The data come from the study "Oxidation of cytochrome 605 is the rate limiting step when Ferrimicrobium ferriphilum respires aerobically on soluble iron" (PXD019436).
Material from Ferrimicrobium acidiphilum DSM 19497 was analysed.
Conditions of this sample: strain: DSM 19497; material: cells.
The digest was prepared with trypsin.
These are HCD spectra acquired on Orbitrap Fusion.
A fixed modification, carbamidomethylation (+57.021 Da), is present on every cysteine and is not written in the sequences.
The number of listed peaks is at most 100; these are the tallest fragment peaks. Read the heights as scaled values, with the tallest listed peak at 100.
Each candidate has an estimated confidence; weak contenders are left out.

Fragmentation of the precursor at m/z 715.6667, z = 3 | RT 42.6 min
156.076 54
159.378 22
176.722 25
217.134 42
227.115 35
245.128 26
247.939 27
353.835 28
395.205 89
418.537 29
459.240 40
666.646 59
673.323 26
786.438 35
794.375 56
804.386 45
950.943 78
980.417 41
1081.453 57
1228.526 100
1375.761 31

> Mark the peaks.
mz,ion
156.08,y1
227.12,y2
395.21,y4
980.42,y9
1081.45,y10
1228.53,y11
950.94,y17^2
666.65,y18^3
245.13,b2
804.39,b7
459.24,b8^2
794.38,b14^2
217.13,a2

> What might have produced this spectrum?
FPAGFFHIFTGSYDYPAAH
Conf.: 99%